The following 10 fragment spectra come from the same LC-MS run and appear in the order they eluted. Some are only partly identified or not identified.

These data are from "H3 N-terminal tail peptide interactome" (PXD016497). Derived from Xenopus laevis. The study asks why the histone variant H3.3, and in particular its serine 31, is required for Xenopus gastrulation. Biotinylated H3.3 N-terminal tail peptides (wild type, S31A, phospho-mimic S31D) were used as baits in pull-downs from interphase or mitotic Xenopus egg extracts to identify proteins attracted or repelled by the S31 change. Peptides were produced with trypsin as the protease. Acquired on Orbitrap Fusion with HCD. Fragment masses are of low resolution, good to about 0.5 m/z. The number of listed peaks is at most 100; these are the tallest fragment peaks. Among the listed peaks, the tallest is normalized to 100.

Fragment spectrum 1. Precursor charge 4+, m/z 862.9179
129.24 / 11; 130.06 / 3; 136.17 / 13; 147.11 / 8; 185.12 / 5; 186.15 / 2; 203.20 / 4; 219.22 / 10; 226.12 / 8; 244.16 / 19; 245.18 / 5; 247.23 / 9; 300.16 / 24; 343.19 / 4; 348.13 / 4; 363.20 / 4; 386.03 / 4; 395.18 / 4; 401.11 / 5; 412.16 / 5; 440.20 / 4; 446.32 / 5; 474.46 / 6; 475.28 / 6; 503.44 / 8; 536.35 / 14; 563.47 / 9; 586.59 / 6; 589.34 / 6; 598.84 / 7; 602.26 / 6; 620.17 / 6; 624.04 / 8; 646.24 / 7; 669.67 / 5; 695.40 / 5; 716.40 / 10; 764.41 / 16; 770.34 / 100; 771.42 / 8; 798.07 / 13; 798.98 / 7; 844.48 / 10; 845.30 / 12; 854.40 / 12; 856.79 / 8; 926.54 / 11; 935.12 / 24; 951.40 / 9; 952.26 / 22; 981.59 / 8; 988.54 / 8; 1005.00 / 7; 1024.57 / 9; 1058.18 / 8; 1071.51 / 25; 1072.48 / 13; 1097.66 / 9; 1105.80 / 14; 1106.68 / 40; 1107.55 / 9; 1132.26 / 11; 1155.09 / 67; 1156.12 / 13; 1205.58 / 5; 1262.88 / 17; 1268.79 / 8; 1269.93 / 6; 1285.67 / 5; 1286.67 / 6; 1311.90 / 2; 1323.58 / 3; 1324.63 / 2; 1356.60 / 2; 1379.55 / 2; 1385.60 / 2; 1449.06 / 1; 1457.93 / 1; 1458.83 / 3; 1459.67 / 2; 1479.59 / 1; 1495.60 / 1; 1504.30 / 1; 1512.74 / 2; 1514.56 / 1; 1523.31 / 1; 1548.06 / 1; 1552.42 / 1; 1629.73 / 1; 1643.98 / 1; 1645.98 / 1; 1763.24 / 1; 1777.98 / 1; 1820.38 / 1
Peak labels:
* 770.34 = y22^3
* 1071.51 = y9
* 300.16 = y3-NH3
* 935.12 = y17^2
* 536.35 = y9^2
* 1105.80 = y21^2
* 1072.48 = y9 13C
* 845.30 = y7
* 716.40 = y6
* 219.22 = a2
* 247.23 = b2
* 624.04 = y17^3
* 147.11 = y1
* 602.26 = y5
* 446.32 = y4
* 1285.67 = y11
* 348.13 = b3
* 1356.60 = y12
Best match: VFTSDSTATETPPSGTPQGETALTPEENREGIK with an M+1 precursor
Reliability: 50%
Other contenders: VFTSDSTATETPPSGTPQ(deam)GETALTPEENREGIK [50%]

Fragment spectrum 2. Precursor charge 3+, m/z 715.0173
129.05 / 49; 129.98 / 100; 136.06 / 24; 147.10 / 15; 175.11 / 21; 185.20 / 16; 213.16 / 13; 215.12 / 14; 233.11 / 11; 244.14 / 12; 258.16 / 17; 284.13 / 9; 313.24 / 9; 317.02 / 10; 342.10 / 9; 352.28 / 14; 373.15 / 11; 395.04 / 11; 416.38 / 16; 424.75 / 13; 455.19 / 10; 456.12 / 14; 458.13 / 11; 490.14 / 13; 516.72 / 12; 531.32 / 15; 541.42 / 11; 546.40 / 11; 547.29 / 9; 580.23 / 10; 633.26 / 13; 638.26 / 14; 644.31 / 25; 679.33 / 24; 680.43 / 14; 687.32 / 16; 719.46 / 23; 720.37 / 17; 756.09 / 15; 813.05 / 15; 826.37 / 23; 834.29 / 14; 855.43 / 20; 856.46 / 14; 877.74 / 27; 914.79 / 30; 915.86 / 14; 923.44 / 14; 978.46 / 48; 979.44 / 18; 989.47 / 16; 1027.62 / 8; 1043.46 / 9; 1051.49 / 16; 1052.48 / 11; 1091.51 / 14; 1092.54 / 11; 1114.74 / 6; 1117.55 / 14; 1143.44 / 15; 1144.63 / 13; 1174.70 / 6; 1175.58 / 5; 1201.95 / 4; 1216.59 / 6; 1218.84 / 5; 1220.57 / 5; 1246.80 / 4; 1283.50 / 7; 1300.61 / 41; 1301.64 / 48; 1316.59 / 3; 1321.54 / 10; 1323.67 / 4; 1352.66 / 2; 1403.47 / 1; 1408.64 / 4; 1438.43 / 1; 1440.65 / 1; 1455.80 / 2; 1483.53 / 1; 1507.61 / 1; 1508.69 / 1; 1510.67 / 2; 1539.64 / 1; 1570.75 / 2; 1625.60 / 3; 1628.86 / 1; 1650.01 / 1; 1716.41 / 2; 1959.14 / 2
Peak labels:
* 129.98 = b2^2
* 978.46 = y9
* 719.46 = y6
* 175.11 = y1
* 979.44 = y9 13C
* 258.16 = b2
* 1051.49 = b9
* 416.38 = y3
* 531.32 = y4
* 756.09 = b14^2
* 813.05 = y15^2
* 834.29 = y7
* 1091.51 = y10
* 490.14 = y9^2
* 633.26 = b5
* 1092.54 = y10 13C
* 1052.48 = b9 13C
* 546.40 = y10^2
* 580.23 = y16^3
* 317.02 = y5^2 or b5^2
* 1321.54 = y12
* 1220.57 = y11
* 1510.67 = b14
Best match: KEFIDGMTELGSDSTDKLR with an M+1 precursor
Reliability: 99%
Mods: none
Matched intensity: 35%
Bond coverage: 14 of 18
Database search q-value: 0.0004

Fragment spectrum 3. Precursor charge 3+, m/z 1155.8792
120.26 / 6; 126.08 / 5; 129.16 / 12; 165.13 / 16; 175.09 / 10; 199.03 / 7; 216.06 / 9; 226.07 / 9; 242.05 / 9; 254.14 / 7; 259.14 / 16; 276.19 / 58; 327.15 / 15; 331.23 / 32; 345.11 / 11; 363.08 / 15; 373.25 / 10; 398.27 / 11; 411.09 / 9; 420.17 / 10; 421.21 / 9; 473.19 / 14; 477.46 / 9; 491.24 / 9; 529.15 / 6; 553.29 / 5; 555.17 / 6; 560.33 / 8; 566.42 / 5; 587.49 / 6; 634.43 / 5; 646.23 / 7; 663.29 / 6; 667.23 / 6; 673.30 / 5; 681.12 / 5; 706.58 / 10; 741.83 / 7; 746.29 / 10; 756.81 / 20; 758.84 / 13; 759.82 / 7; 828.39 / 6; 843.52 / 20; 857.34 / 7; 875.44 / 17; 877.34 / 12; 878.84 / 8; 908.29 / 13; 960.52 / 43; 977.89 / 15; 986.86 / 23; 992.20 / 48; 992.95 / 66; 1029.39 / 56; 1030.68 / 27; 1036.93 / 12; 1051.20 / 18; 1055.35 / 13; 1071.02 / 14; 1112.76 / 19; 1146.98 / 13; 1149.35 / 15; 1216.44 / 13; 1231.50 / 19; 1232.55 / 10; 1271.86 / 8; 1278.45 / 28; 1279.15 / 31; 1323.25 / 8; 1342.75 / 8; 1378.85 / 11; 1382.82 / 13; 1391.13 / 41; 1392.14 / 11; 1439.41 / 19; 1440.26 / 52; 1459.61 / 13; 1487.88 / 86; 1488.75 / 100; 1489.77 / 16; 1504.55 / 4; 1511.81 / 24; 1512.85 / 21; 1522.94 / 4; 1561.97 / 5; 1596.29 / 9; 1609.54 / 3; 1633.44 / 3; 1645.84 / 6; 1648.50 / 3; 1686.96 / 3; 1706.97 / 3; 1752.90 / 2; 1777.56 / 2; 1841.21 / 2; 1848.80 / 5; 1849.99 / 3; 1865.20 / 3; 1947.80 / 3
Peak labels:
* 1487.88 = y27^2
* 992.95 = y27^3
* 276.19 = b2
* 1029.39 = y9
* 960.52 = y26^3
* 1391.13 = y25^2
* 331.23 = y3
* 1278.45 = y23^2
* 1231.50 = y11
* 1051.20 = y19^2
* 875.44 = y7
* 259.14 = b2-NH3
* 363.08 = b3
* 473.19 = b4-H2O
* 1459.61 = y13
* 345.11 = b3-H2O
* 746.29 = y6
* 1232.55 = y11 13C
* 175.09 = y1
* 491.24 = b4
* 1342.75 = y24^2
* 560.33 = y5
* 857.34 = y7-H2O
* 1686.96 = y15
Best match: FQSQPPPQPEQTPSETKVN(deam)LSDGPEWNDGVR
Reliability: 90%
Mods: deamidation on N19
Matched intensity: 39%
Bond coverage: 17 of 30
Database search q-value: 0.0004

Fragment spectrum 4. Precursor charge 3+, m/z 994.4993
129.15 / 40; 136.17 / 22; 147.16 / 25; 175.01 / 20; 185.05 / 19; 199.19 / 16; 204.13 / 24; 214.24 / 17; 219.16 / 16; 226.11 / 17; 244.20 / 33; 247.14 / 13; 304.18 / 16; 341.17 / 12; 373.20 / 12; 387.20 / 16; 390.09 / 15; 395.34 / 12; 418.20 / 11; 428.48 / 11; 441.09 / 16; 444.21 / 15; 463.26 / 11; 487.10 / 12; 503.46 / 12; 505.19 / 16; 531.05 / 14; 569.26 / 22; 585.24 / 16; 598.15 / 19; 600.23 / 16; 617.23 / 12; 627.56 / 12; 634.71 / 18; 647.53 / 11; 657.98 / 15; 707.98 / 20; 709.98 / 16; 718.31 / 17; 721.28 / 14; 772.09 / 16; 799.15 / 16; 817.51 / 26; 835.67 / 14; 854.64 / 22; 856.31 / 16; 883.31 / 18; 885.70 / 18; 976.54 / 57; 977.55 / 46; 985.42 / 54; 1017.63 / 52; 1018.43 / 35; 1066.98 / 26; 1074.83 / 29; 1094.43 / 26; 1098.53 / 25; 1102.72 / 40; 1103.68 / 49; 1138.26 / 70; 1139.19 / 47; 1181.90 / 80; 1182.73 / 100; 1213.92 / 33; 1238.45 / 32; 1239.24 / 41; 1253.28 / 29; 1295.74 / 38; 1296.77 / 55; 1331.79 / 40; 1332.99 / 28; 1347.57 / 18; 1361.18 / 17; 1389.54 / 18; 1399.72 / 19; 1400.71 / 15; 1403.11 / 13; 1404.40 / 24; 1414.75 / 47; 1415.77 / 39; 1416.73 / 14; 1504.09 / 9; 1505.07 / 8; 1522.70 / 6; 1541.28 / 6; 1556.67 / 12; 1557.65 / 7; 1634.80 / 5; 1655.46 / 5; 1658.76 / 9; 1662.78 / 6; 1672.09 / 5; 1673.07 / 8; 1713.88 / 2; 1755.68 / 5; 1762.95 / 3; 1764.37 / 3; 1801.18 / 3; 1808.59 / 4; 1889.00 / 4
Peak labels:
* 1181.90 = y21^2
* 1138.26 = y20^2
* 1017.63 = y17^2
* 1414.75 = y12
* 1102.72 = y19^2
* 129.15 = y1-H2O
* 1415.77 = y12 13C
* 1295.74 = y23^2 or b25^2
* 1238.45 = y22^2
* 817.51 = y7
* 1066.98 = y18^2
* 147.16 = y1
* 204.13 = a3
* 175.01 = b2
* 707.98 = y12^2
* 772.09 = y13^2
* 600.23 = b7-H2O
* 505.19 = b6
* 390.09 = b5 or y3
* 1403.11 = y26^2
* 487.10 = b6-H2O
* 1662.78 = b17
* 1672.09 = y14
* 1634.80 = a17
Best match: SSGSADLSAAVSFQEKPSINWASLRENK with an M+2 precursor
Reliability: 99%
Mods: none
Matched intensity: 31%
Bond coverage: 13 of 27
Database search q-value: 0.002

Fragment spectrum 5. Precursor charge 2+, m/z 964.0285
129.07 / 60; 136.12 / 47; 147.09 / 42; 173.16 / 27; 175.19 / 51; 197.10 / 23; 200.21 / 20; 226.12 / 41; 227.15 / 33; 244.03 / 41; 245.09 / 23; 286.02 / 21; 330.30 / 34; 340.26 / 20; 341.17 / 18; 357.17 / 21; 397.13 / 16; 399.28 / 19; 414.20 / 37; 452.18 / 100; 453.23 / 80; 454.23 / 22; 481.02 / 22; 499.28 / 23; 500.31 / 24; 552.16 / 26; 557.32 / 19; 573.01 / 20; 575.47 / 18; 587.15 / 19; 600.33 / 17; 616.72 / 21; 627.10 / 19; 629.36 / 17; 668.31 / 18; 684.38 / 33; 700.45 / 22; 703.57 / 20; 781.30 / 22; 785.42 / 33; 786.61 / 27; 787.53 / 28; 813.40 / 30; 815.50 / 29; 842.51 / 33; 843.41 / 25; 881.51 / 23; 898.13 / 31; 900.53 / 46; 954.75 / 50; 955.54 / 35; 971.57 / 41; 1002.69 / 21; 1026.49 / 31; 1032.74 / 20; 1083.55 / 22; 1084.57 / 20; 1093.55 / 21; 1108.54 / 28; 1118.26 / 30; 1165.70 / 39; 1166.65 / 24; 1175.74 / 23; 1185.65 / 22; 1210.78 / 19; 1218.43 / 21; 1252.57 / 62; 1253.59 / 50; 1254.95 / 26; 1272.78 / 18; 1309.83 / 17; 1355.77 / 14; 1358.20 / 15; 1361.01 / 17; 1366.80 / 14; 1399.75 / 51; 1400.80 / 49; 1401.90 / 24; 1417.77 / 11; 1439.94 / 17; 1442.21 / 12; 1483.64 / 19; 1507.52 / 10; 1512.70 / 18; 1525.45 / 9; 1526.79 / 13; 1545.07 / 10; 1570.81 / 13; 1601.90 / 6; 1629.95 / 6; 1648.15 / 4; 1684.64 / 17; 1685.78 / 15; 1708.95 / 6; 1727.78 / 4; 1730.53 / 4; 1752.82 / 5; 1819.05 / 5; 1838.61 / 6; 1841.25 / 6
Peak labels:
* 1252.57 = y12
* 175.19 = y1
* 1399.75 = y13
* 954.75 = precursor-H2O^2
* 1253.59 = y12 13C
* 1400.80 = y13 13C
* 900.53 = y8
* 971.57 = y9
* 1165.70 = y11
* 414.20 = b4
* 684.38 = y6
* 785.42 = y15^2
* 1026.49 = b10
* 813.40 = y7
* 1108.54 = y10
* 500.31 = y4
* 1166.65 = y11 13C
* 499.28 = a5
* 700.45 = y13^2
* 357.17 = b3
* 340.26 = b3-NH3
* 627.10 = y12^2
* 557.32 = b11^2
* 1512.70 = y14
* 397.13 = b4-NH3
Best match: IQDGLFSGHASEALVLLR with an M+1 precursor
Reliability: 99%
Mods: none
Matched intensity: 34%
Bond coverage: 12 of 17
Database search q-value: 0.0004

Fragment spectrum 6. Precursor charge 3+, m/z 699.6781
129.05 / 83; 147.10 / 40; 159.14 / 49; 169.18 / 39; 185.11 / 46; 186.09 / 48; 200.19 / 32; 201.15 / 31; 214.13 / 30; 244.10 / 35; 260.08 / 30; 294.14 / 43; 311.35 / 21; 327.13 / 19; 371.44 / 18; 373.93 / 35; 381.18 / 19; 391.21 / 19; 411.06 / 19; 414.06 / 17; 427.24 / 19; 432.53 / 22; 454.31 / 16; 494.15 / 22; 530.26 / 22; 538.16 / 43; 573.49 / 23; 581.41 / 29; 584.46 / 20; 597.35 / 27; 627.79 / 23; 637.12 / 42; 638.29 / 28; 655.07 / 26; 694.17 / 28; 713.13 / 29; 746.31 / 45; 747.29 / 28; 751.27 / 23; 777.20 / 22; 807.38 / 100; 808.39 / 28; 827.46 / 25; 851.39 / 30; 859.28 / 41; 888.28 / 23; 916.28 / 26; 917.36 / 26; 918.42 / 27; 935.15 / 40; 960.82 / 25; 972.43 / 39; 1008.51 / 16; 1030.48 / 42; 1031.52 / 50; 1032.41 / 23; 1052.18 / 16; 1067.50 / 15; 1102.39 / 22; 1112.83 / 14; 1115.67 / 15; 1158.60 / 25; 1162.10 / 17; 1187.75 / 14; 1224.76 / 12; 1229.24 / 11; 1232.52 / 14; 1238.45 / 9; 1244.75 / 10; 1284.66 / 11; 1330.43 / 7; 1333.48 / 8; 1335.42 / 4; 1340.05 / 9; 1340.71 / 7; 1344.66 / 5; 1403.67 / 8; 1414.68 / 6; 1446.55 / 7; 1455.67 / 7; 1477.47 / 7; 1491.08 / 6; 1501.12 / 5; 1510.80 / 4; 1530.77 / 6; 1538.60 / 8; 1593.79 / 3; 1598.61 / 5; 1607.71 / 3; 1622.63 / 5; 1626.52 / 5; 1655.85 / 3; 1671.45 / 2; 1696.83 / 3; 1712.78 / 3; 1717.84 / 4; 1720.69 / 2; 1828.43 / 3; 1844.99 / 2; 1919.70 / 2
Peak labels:
* 807.38 = y7
* 129.05 = y1-H2O
* 746.31 = b6
* 538.16 = y4
* 294.14 = y2
* 1030.48 = b9
* 637.12 = y5
* 859.28 = b7
* 147.10 = y1
* 373.93 = b6^2
* 260.08 = a2
* 581.41 = b10^2
* 747.29 = b6 13C
* 808.39 = y7 13C
* 918.42 = y8-NH3
* 917.36 = y8-H2O
* 916.28 = b8
* 530.26 = b4
* 391.21 = y3-H2O
* 1530.77 = a14
Best match: MRLESELGNMQGLVEDFK with an M+1 precursor
Reliability: 98%
Mods: none
Matched intensity: 36%
Bond coverage: 11 of 17
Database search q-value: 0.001

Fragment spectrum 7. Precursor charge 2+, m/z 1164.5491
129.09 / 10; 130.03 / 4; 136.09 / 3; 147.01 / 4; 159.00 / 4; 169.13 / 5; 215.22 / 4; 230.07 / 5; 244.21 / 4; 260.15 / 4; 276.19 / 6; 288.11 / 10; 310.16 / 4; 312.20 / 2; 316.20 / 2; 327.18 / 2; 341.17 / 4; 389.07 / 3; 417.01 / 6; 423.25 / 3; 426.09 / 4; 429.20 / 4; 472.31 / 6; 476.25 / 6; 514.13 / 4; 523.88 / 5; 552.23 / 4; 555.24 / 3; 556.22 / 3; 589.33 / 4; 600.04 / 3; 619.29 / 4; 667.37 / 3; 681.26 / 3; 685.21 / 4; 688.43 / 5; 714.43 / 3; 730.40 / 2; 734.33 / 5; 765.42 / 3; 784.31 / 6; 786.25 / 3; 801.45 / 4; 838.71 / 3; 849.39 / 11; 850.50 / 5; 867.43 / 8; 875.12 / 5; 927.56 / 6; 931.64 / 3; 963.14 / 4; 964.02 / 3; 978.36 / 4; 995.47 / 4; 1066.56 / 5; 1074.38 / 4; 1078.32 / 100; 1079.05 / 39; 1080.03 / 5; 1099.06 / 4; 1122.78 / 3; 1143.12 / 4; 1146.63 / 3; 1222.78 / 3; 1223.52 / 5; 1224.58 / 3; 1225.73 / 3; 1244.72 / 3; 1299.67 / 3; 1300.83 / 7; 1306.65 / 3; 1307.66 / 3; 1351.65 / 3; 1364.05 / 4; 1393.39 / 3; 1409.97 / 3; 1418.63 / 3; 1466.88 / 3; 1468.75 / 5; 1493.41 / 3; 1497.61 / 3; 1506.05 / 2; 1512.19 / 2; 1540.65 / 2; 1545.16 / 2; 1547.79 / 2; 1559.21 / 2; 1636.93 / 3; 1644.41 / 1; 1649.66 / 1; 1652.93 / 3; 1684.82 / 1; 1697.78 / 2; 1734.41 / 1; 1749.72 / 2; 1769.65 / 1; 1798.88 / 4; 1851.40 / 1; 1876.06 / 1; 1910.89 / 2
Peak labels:
* 849.39 = y7-H2O
* 129.09 = y1-H2O
* 288.11 = b2
* 867.43 = y7
* 417.01 = b3
* 850.50 = y7-H2O 13C
* 1223.52 = y10
* 147.01 = y1
* 310.16 = y2
* 995.47 = y8
* 552.23 = y4
* 260.15 = a2
* 978.36 = y8-NH3
* 159.00 = Imm-W
* 589.33 = a5
* 423.25 = y3
* 1351.65 = y11
* 136.09 = Imm-Y
* 714.43 = b6-NH3
* 389.07 = a3
* 1224.58 = y10 13C
* 1547.79 = b13
Best match: TWELSNNMQEVQSIDEIYK with an M+1 precursor
Reliability: 98%
Mods: none
Matched intensity: 22%
Bond coverage: 11 of 18
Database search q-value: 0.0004

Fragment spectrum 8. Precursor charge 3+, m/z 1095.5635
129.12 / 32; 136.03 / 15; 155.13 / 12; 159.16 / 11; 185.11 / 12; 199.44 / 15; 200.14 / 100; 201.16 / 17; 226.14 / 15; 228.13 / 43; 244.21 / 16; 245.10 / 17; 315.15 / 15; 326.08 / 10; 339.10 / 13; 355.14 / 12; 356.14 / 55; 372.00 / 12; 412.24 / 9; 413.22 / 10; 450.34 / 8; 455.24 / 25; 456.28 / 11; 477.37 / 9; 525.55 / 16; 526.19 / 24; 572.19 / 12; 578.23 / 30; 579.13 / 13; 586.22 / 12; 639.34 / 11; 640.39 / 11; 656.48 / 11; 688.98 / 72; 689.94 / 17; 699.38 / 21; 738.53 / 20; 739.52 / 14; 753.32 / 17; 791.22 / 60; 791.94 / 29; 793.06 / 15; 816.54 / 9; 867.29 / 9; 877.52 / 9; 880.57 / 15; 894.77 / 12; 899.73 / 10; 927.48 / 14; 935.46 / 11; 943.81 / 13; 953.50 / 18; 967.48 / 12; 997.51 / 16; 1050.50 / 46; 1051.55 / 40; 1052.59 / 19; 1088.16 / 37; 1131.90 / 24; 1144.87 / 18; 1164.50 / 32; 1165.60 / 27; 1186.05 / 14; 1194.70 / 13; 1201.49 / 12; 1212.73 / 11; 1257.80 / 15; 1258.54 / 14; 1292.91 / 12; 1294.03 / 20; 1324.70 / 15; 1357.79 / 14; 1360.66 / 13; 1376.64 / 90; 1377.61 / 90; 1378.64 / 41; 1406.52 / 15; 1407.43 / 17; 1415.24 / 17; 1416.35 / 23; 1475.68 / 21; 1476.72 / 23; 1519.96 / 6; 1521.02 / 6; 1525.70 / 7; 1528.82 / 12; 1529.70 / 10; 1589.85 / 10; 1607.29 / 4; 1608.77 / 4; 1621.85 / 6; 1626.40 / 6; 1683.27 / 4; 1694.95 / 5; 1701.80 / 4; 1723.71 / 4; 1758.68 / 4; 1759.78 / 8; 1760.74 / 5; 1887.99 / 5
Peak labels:
* 200.14 = a2
* 1377.61 = y12
* 356.14 = b3
* 1050.50 = y9
* 228.13 = b2
* 1378.64 = y12 13C
* 1088.16 = y19^2
* 578.23 = y5
* 791.94 = b14^2
* 455.24 = b4
* 1476.72 = y13
* 699.38 = b6
* 1294.03 = y23^2
* 953.50 = y8
* 1144.87 = y20^2
* 753.32 = b7-NH3
* 997.51 = b9
* 880.57 = y16^2
* 136.03 = Imm-Y
* 1258.54 = y22^2
* 579.13 = y5 13C
* 1201.49 = y21^2
* 935.46 = y8-H2O or y17-H2O^2
* 159.16 = Imm-W
* 1589.85 = y14
* 477.37 = y8^2
* 867.29 = b8-NH3
* 450.34 = y4
* 1759.78 = y16
* 1525.70 = b13
* 1887.99 = y17
* 1760.74 = y16 13C
Best match: NIQVDEANLLTWQGLIVPDN(deam)PPYDKGAFR
Reliability: 75%
Other contenders: NIQVDEANLLTWQGLIVPDNPPYDKGAFR with an M+1 precursor [10%]

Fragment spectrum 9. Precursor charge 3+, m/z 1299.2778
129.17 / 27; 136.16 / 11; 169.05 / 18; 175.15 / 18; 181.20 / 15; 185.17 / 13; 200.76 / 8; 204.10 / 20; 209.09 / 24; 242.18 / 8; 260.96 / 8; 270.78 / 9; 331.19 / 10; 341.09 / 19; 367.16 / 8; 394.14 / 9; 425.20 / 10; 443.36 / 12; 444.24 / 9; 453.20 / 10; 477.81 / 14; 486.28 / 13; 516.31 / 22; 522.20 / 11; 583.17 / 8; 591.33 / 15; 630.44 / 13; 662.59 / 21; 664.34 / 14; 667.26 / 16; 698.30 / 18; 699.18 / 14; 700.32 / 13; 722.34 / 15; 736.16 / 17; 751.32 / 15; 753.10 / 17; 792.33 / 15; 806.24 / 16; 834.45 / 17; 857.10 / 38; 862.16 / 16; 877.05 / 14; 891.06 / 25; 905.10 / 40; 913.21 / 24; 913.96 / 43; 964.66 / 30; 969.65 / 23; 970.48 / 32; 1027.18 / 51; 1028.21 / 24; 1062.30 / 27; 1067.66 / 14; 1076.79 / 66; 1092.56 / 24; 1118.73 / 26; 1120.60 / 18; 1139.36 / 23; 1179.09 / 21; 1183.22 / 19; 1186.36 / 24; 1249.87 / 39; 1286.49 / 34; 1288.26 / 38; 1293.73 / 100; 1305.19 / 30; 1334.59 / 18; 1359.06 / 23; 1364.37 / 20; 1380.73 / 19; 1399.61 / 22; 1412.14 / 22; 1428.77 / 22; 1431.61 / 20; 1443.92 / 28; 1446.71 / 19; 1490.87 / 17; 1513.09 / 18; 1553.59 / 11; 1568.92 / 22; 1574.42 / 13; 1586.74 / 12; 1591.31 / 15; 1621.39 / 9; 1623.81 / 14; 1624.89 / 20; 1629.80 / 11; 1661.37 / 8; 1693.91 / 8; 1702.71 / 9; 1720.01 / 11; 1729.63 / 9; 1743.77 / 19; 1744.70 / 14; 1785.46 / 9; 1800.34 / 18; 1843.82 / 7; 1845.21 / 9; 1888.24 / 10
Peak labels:
* 1076.79 = b21^2
* 1027.18 = b20^2
* 857.10 = b17^2
* 1286.49 = y12
* 1305.19 = b25^2
* 209.09 = b2
* 1139.36 = y11
* 1399.61 = y13
* 516.31 = y4-H2O
* 1743.77 = y16
* 1800.34 = y34^2
* 175.15 = y1
* 698.30 = b14^2
* 834.45 = y8
* 806.24 = b16^2
* 591.33 = y5
* 181.20 = a2
* 1067.66 = b21-H2O^2
* 1744.70 = y16 13C
* 136.16 = Imm-Y
* 1843.82 = y35^2
Best match: HASGGPPTGRYDQATDTILNVTENIFSSMGDAGEMVR with an M+1 precursor
Reliability: 90%
Mods: none
Matched intensity: 25%
Bond coverage: 13 of 36
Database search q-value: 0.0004

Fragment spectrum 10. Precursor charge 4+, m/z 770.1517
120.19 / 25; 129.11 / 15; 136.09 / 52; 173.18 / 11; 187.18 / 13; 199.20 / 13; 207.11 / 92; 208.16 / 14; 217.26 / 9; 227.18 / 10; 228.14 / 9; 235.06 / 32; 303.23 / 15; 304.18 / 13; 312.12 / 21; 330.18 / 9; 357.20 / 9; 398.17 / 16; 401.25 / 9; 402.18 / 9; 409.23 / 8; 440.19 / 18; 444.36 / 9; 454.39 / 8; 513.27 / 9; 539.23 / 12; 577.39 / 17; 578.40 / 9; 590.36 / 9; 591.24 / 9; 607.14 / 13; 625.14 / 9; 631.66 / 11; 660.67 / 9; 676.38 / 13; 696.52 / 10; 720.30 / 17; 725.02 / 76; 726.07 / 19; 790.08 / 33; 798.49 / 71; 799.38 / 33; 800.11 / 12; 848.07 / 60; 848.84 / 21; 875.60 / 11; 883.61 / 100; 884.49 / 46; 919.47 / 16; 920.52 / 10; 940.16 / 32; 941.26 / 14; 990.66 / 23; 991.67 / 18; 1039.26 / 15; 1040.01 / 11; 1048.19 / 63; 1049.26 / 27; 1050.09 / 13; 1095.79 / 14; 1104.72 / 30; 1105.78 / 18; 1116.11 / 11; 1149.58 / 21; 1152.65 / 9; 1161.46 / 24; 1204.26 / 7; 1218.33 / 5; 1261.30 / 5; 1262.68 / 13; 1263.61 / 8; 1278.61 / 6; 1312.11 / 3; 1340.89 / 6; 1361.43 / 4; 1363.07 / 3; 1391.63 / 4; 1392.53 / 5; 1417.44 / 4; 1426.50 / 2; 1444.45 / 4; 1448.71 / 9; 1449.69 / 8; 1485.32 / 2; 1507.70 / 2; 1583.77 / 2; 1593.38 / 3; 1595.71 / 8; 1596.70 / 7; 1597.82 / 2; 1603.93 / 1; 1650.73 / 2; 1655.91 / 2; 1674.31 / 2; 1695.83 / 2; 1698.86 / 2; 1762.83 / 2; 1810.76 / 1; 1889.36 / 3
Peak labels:
* 883.61 = y15^2
* 207.11 = a2
* 725.02 = y12^2
* 798.49 = y13^2
* 1048.19 = y18^2
* 848.07 = y14^2
* 136.09 = Imm-Y
* 790.08 = y6
* 235.06 = b2
* 940.16 = y16^2
* 1104.72 = y19^2
* 120.19 = Imm-F
* 1161.46 = y20^2
* 990.66 = y17^2
* 1149.58 = y9
* 440.19 = y3
* 577.39 = y4
* 919.47 = y7
* 398.17 = b3
* 303.23 = y2
* 129.11 = y1-H2O
* 1262.68 = y10
* 676.38 = y5
* 631.66 = y10^2
* 920.52 = y7 13C
* 696.52 = y11^2
* 1448.71 = y12
* 660.67 = y17^3
* 625.14 = b6-H2O
* 1263.61 = y10 13C
* 1595.71 = y13
* 1449.69 = y12 13C
* 1596.70 = y13 13C
* 1261.30 = y22^2
* 1391.63 = y11
Best match: SFYSASLLLDTLAVFGELTEENVHHRK with an M+1 precursor
Reliability: 99%
Mods: none
Matched intensity: 61%
Bond coverage: 21 of 26
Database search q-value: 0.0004